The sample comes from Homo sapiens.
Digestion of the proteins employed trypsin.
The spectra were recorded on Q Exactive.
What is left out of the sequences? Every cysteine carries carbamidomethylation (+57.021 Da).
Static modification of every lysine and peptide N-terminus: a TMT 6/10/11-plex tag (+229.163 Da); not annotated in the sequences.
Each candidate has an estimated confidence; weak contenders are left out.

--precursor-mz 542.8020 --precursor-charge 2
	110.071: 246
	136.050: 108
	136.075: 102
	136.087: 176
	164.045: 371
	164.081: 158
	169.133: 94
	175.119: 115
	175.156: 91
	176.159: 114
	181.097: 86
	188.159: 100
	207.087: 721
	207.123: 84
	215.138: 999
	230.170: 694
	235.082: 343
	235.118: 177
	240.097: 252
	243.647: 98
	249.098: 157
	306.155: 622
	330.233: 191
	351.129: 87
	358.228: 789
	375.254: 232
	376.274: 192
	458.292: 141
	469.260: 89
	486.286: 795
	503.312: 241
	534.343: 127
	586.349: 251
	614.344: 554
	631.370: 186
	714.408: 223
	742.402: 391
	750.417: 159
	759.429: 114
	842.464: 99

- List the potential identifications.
  - QQQQQPV (prob. 95%)

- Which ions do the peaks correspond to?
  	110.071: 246 none
	136.050: 108 none
	136.075: 102 none
	136.087: 176 none
	164.045: 371 none
	164.081: 158 none
	169.133: 94 none
	175.119: 115 none
	175.156: 91 none
	176.159: 114 none
	181.097: 86 none
	188.159: 100 none
	207.087: 721 none
	207.123: 84 none
	215.138: 999 y2
	230.170: 694 intact tag
	235.082: 343 none
	235.118: 177 none
	240.097: 252 none
	243.647: 98 none
	249.098: 157 none
	306.155: 622 none
	330.233: 191 a1
	351.129: 87 none
	358.228: 789 b1
	375.254: 232 none
	376.274: 192 none
	458.292: 141 a2
	469.260: 89 b2-NH3
	486.286: 795 b2
	503.312: 241 none
	534.343: 127 none
	586.349: 251 a3
	614.344: 554 b3
	631.370: 186 none
	714.408: 223 a4
	742.402: 391 b4
	750.417: 159 none
	759.429: 114 none
	842.464: 99 none

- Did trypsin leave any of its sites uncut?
  No missed sites.

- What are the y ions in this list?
  y2.

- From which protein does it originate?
  DNA-directed RNA polymerase I subunit RPA34 (POLR1G, O15446), residues 504 to 510.

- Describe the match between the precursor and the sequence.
  Since the calculated m/z is 542.8011, the error works out to +1.7 ppm.